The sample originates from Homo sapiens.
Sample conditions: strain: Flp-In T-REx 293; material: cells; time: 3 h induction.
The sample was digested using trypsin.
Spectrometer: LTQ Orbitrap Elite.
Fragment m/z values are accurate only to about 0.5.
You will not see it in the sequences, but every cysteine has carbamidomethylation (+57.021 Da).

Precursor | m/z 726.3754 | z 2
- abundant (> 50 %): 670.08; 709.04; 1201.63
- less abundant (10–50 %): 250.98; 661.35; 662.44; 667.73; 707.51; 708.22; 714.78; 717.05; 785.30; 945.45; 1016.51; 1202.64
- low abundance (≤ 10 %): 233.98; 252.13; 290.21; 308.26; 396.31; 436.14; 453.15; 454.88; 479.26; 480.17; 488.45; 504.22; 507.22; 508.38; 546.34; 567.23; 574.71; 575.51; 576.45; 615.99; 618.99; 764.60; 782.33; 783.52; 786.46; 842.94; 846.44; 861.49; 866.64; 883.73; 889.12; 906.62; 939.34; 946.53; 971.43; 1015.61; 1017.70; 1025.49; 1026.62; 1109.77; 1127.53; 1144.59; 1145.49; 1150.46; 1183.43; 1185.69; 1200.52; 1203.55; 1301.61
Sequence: IHGQAYDSTTNLK(+4.03)
Reliability: 99%
Formula: C62H94[2H]4N18O22
Backbone bonds with an ion: 7 of 12
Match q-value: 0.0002
Protein match: Zinc finger MYM-type protein 1 (ZMYM1, Q5SVZ6)
Residues: 711-723
Taxon: Homo sapiens
Precursor neutral mass: 1450.736 Da
Order not fixed by the main ion series: I1-H2, S8-L12
Matched peaks: b2 250.98, b4 436.14, b5 507.22, b5 isotope 508.38, y12 2+ or b6 670.08, parent-H2O 2+ 717.05, y7 782.33, y7 isotope 783.52, b7 785.30, b7 isotope 786.46, y8 945.45, y8 isotope 946.53, y9 1016.51, y9 isotope 1017.70, y10-NH3 1127.53, y10 1144.59, y10 isotope 1145.49, y11-H2O 1183.43, y11 1201.63, y11 isotope 1202.64, b12 1301.61